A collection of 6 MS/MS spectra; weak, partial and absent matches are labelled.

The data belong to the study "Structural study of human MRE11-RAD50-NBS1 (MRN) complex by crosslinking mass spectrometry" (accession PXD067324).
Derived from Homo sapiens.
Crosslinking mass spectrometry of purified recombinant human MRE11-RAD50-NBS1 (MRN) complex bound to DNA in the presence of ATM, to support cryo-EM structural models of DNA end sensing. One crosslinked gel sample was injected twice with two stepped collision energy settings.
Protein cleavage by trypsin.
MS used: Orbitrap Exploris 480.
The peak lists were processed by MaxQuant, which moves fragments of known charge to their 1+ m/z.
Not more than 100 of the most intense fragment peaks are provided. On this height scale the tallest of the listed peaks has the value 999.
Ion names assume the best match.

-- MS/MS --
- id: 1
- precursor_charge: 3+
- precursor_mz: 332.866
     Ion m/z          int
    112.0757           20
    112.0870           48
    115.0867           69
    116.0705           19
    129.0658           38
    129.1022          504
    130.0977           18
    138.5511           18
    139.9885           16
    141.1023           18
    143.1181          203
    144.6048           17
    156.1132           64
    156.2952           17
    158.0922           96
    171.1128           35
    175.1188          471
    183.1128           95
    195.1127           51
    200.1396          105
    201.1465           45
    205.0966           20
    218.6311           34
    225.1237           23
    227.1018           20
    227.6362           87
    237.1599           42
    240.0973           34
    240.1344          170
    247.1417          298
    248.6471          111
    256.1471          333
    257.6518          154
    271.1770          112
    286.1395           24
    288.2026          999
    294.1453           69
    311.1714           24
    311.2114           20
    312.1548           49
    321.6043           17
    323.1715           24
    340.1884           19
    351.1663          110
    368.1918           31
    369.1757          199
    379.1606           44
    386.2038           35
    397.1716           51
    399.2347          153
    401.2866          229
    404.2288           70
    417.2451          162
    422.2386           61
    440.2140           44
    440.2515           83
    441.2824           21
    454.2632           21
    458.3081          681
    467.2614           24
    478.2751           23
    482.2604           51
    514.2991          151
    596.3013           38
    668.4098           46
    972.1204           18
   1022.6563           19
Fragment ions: 112.09 [Imm-R-NH3], 143.12 [int. GL-CO], 144.60 [y2++], 158.09 [y1-NH3], 171.11 [int. GL], 175.12 [y1], 183.11 [b2-NH3], 200.14 [b2], 201.15 [y3++], 271.18 [y2-NH3], 288.20 [y2], 311.17 [b3-H2O], 312.15 [b3-NH3], 351.17 [int. KEE[-18.0106]-H2O], 369.18 [int. KEE[-18.0106]], 397.17 [int. EE[-18.0106]VG], 401.29 [y3], 440.21 [b4], 441.28 [y4-NH3], 458.31 [y4], 596.30 [b6], 668.41 [y6]
Top hit: AKEE[-18.0106]VGLLR
Match probability: 70%
Alternative assignments: AKE[-18.0106]EVGLLR (prob. 15%)
Localization is not certain.
Neutral mass: 995.576 Da

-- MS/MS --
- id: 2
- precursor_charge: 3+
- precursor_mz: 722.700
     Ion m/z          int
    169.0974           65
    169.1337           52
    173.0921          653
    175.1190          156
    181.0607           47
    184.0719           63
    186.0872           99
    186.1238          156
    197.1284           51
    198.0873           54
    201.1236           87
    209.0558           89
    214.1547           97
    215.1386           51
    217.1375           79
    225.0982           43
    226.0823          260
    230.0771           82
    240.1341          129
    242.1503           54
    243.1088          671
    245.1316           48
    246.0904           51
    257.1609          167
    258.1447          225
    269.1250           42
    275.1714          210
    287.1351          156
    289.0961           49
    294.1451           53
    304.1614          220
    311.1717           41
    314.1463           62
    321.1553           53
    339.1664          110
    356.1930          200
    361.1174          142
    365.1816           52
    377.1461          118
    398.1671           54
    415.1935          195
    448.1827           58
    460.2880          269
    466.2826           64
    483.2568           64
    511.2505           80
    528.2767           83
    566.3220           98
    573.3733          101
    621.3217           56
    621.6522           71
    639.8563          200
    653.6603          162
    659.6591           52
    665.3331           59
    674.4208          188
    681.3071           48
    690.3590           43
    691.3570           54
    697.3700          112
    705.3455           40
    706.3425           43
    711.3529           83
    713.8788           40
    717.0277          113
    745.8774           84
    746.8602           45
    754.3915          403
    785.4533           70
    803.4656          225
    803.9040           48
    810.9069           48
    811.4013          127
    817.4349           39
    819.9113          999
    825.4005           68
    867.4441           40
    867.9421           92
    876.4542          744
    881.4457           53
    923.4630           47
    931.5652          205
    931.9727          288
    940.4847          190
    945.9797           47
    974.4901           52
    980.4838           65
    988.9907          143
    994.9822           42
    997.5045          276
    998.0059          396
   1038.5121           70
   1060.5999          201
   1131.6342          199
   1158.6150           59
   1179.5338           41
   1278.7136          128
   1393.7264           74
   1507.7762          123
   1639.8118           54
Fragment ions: 173.09 [b2], 186.09 [int. AN], 197.13 [int. TL-H2O], 214.15 [int. QL-CO], 215.14 [int. TL], 217.14 [int. LM-CO], 230.08 [int. ND], 242.15 [int. QL], 243.11 [int. NQ], 245.13 [int. LM], 246.09 [int. MN], 257.16 [y2-H2O], 258.14 [y2-NH3], 269.13 [b3-H2O], 275.17 [y2], 287.14 [b3], 314.15 [int. ANQ], 356.19 [int. NQL], 361.12 [int. MND], 377.15 [int. NDF], 398.17 [b4-NH3], 415.19 [b4], 448.18 [int. NDFA], 460.29 [y3], 466.28 [y7++], 511.25 [b5-NH3], 528.28 [b5], 566.32 [y9++], 573.37 [y4], 639.86 [y10++], 674.42 [y5], 697.37 [y11++], 717.03 [precursor-NH3+++], 745.88 [y12-NH3++], 754.39 [y12++], 785.45 [y6-H2O], 803.47 [y6], 810.91 [y13-H2O++], 811.40 [y13-NH3++], 819.91 [y13++], 867.44 [y14-H2O++], 867.94 [y14-NH3++], 876.45 [y14++], 931.57 [y7], 931.97 [y15-NH3++], 940.48 [y15++], 988.99 [y16-NH3++], 997.50 [y16++], 998.01 [y16++ isotope], 1060.60 [y8], 1131.63 [y9], 1278.71 [y10], 1393.73 [y11], 1507.78 [y12]
Top hit: TANQLMNDFAEKETLK[+57.0215]QK
Match probability: 90%
Alternative assignments: none found
Elemental formula: C92H152N26O32S
Backbone bonds with an ion: 15 of 17
Neutral mass: 2165.078 Da
Stretches of unproven order: T1-A2, Q17-K18

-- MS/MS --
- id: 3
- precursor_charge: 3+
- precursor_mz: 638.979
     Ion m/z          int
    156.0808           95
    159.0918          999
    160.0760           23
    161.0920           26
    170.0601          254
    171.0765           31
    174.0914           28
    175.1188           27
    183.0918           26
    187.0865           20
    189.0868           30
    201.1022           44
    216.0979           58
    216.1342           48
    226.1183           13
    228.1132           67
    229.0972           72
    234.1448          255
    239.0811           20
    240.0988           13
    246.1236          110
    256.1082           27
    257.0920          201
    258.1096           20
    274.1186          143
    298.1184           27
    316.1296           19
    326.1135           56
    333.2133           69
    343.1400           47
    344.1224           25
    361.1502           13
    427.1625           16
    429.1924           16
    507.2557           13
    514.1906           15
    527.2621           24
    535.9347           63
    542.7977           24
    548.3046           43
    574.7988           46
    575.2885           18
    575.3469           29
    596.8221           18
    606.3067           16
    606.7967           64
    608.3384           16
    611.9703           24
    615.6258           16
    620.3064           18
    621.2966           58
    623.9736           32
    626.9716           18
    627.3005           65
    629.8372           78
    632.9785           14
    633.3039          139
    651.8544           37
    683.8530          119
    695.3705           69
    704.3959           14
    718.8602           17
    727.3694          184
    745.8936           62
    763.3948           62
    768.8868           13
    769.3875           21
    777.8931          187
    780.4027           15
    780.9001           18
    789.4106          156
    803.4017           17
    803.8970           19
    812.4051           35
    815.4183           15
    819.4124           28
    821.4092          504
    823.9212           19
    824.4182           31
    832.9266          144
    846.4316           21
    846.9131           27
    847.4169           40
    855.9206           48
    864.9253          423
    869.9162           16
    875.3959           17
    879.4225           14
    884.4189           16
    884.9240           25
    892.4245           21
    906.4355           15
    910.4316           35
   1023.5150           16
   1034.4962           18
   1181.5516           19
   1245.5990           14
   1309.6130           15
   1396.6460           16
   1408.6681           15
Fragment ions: 159.09 [Imm-W], 161.09 [int. ST-CO], 171.08 [int. ST-H2O], 189.09 [int. ST], 216.10 [int. SQ], 216.13 [y2-H2O], 234.14 [y2], 246.12 [a2], 256.11 [b2-H2O], 274.12 [b2], 333.21 [y3], 343.14 [b3-H2O], 361.15 [b3], 548.30 [y5], 596.82 [y10++], 632.98 [precursor-H2O+++], 633.30 [precursor-NH3+++], 683.85 [y12++], 718.86 [y13-NH3++], 727.37 [y13++], 763.39 [y7], 768.89 [y14-H2O++], 769.39 [y14-NH3++], 777.89 [y14++], 812.41 [y15-H2O++], 821.41 [y15++], 855.92 [y16-H2O++], 864.93 [y16++]
Top hit: WSSTSSSKIM[+57.0215]SQSQVSK
Match probability: 45%
Alternative assignments: WSSTSSSK[+57.0215]IMSQSQVSK (prob. 25%)
Localization is not certain.
Neutral mass: 1913.915 Da

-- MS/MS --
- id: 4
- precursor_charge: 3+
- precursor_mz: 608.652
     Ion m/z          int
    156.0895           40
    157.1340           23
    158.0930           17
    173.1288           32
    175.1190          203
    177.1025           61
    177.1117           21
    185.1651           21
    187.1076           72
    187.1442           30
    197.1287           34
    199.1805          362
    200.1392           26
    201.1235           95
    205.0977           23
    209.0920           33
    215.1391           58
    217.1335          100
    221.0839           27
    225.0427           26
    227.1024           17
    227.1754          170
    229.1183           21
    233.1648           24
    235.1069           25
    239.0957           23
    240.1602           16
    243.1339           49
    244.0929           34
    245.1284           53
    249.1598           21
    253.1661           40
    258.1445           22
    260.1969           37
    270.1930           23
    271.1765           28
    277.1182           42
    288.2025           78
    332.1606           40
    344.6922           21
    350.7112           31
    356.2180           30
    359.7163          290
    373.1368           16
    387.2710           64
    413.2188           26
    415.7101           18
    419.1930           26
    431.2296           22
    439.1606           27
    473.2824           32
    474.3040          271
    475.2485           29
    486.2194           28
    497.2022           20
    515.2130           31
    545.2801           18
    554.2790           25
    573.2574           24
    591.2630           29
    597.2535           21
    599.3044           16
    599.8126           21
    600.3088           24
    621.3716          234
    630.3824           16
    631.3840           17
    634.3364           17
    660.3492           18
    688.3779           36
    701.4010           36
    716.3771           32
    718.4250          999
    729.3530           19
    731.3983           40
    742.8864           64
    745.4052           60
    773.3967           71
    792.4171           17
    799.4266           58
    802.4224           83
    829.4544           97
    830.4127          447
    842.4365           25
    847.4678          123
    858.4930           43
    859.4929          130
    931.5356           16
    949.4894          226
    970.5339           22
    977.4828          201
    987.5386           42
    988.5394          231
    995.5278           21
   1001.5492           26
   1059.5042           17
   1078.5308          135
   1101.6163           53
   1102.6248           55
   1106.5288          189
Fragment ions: 158.09 [y1-NH3], 175.12 [y1], 177.10 [int. GF-CO], 187.11 [int. SV], 205.10 [int. GF], 209.09 [int. EP-H2O], 217.13 [int. PF-CO], 227.10 [int. EP], 235.11 [int. FS], 245.13 [int. PF], 253.17 [b2-NH3], 270.19 [b2], 271.18 [y2-NH3], 277.12 [int. FE], 288.20 [y2], 332.16 [int. PFS], 350.71 [y6-H2O++], 359.72 [y6++], 387.27 [y3], 415.71 [b8++], 431.23 [int. PFSV], 474.30 [y4], 621.37 [y5], 688.38 [a6], 701.40 [y6-NH3], 716.38 [b6], 718.43 [y6], 773.40 [b7], 802.42 [a8], 829.45 [y7-H2O], 830.41 [b8], 847.47 [y7], 949.49 [a9], 977.48 [b9], 1078.53 [a10], 1106.53 [b10]
Top hit: LRVD[-18.0106]YSGGFEPFSVLR
Match probability: 50%
Alternative assignments: LRVDYS[-18.0106]GGFEPFSVLR (prob. 35%)
Localization is not certain.
Neutral mass: 1822.934 Da

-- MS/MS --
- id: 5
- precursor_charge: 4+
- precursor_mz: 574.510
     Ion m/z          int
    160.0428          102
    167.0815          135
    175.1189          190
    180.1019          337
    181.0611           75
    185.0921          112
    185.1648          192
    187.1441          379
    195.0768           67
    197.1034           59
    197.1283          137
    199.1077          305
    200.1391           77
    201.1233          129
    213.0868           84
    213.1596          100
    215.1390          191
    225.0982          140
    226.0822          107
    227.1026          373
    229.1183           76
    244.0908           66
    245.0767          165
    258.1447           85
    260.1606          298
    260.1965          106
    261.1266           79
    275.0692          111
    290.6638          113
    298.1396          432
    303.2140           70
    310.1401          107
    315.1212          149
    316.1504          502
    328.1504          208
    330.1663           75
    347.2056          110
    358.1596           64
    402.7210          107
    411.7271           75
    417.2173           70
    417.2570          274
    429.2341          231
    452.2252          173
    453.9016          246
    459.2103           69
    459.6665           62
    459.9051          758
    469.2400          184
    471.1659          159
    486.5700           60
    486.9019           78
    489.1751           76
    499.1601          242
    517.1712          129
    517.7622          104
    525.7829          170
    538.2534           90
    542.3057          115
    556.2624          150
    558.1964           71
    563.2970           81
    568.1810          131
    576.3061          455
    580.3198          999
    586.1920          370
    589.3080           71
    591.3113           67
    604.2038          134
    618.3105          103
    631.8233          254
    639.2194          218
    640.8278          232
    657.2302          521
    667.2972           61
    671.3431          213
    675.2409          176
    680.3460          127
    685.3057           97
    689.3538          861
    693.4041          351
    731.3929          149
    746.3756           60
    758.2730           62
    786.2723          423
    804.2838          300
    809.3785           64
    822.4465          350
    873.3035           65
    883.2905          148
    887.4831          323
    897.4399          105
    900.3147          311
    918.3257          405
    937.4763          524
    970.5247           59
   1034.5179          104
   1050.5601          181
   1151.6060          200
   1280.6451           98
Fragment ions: 187.14 [int. TL-CO], 197.13 [int. TL-H2O], 199.11 [int. PE-CO], 201.12 [int. LD-CO], 213.09 [b2-CH4SO], 215.14 [int. TL], 226.08 [int. EN-H2O], 227.10 [int. PE], 229.12 [int. LD], 244.09 [int. EN], 245.08 [int. DE], 290.66 [y4++], 303.21 [y2], 310.14 [int. PET-H2O], 328.15 [int. PET], 330.17 [int. TLD], 347.21 [y5++], 358.16 [int. LDE], 402.72 [y6-H2O++], 411.73 [y6++], 417.26 [y3], 459.21 [int. ETLD], 459.67 [b8++], 459.91 [y11+++], 469.24 [y7++], 489.18 [a4], 499.16 [b4-H2O], 517.17 [b4], 525.78 [y8++], 556.26 [int. PETLD], 563.30 [y4-NH3], 576.31 [y9++], 580.32 [y4], 586.19 [b5-H2O], 604.20 [b5], 631.82 [y10-H2O++], 640.83 [y10++], 657.23 [b6-H2O], 675.24 [b6], 680.35 [y11-H2O++], 685.31 [int. PETLDE], 689.35 [y11++], 693.40 [y5], 746.38 [y12++], 786.27 [b7-H2O], 804.28 [b7], 822.45 [y6], 900.31 [b8-H2O], 918.33 [b8], 937.48 [y7], 1050.56 [y8], 1151.61 [y9], 1280.65 [y10]
Top hit: EM[+15.9949]SH[+15.9949]SAENPETLDEIYNRK
Match probability: 65%
Alternative assignments: none found
Neutral mass: 2294.011 Da

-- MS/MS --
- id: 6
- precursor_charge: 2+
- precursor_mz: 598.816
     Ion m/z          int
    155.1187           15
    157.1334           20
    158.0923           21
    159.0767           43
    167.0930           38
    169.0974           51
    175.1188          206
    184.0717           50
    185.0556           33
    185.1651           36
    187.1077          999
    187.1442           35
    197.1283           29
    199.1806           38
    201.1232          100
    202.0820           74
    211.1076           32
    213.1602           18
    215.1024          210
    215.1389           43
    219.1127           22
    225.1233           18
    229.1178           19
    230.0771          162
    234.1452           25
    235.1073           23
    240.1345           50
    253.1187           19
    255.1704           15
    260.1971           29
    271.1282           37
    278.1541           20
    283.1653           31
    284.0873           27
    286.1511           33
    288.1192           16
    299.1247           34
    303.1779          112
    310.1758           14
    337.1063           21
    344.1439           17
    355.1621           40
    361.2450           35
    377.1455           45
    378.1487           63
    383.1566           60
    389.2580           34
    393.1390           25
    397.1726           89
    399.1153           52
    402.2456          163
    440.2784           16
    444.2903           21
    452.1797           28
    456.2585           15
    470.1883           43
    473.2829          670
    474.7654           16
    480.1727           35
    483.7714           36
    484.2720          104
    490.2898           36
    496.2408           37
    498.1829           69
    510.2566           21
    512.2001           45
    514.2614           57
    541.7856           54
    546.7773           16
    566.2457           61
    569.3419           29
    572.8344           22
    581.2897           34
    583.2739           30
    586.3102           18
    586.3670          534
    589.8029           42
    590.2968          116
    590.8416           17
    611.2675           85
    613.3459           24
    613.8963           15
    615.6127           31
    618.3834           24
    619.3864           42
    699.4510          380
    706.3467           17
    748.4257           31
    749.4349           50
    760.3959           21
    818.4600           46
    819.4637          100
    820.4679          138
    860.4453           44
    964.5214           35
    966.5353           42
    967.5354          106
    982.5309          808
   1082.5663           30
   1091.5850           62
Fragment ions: 158.09 [y1-NH3], 175.12 [y1], 187.11 [a2], 215.10 [b2], 284.09 [int. N[-17.0265]GE], 286.15 [y2-NH3], 303.18 [y2], 383.16 [int. VN[-17.0265]GE], 397.17 [int. N[-17.0265]GEL], 402.25 [y3], 456.26 [y4-NH3], 470.19 [a5], 473.28 [y4], 480.17 [b5-H2O], 498.18 [b5], 569.34 [y5-NH3], 583.27 [a6], 586.37 [y5], 611.27 [b6], 699.45 [y6], 706.35 [b7-H2O], 964.52 [y9-H2O], 982.53 [y9]
Top hit: DVN[-17.0265]GELIAVQR
Match probability: 70%
Alternative assignments: none found
Neutral mass: 1195.617 Da